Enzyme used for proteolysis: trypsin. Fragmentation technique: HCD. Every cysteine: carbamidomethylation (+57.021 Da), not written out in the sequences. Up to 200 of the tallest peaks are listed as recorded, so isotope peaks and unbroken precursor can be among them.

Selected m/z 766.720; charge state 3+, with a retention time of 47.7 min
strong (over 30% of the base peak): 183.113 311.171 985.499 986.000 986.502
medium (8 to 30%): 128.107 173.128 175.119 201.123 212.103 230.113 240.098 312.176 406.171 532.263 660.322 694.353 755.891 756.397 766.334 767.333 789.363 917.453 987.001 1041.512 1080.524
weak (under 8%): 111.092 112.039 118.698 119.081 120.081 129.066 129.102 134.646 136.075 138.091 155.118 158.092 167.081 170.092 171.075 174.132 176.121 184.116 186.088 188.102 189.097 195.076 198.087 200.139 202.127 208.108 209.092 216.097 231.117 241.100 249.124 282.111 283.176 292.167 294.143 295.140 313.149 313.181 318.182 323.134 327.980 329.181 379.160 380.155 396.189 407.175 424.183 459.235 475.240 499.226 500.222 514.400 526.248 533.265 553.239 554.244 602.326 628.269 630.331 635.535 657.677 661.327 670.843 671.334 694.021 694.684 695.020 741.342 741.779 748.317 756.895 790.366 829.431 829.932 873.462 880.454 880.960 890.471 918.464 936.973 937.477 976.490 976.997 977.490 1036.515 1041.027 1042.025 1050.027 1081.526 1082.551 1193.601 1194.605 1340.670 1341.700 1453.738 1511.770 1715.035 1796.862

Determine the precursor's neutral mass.
2297.138 Da, the result of (m/z minus 1.00728) times 3.

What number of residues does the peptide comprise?
A total of 19 residues.

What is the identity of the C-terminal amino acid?
R (arginine).

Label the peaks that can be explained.
y1 +R: 175.119
y3 +YH: 475.240
y4 +G: 532.263
y5 +Q: 660.322
y6 +E: 789.363
y7 +K: 917.453
y7(2+): 459.235
y8 +Y: 1080.524
y9 +L: 1193.601
y10 +F: 1340.670
y10(2+): 670.843
y11 +L: 1453.738
y12(2+) +G: 755.891
y13(2+) +F: 829.431
y15(2+) +NT: 936.973
y16(2+) +P: 985.499
b2 +VT: 201.123
b3 +Q: 329.181
y1-17: 158.092
y16-18(2+): 976.490
y16-17(2+): 976.997
y17-17(2+): 1041.027
b2-18: 183.113
b3-18: 311.171
a2: 173.128
QG internal: 186.088
NT-28 internal: 188.102
NT-18 internal: 198.087
PN internal: 212.103
NT internal: 216.097
TQ internal: 230.113
TF internal: 249.124
YK internal: 292.167
PNT-18 internal: 295.140
PNT internal: 313.149
FGL internal: 318.182
immonium F: 120.081
immonium Y: 136.075
a2 iso1: 174.132
y1 iso1: 176.121
b2-18 iso1: 184.116
b2 iso1: 202.127
TQ internal iso1: 231.117
b3-18 iso1: 312.176
b3-18 iso2: 313.181
y4 iso1: 533.265
y5 iso1: 661.327
y12(2+) iso1: 756.397
y12(2+) iso2: 756.895
y6 iso1: 790.366
y13(2+) iso1: 829.932
y7 iso1: 918.464
y15(2+) iso1: 937.477
y16-17(2+) iso1: 977.490
y16(2+) iso1: 986.000
y16(2+) iso2: 986.502
y16(2+) iso3: 987.001
y8 iso1: 1081.526
y9 iso1: 1194.605

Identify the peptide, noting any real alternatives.
VTQPNTFGLFLYKEQGYHR
Estimated probability: 0.90

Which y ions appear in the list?
y1, y3, y4, y5, y6, y7, y8, y9, y10, y11, y12, y13, y15 and y16.

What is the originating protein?
Ras and Rab interactor 1 (RIN1, Q13671), residues 665 to 683.

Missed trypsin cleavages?
1 missed: after K13.

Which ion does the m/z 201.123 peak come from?
The peak at m/z 201.123 is assigned to b2, which represents the first 2 residues (VT), charge 1+.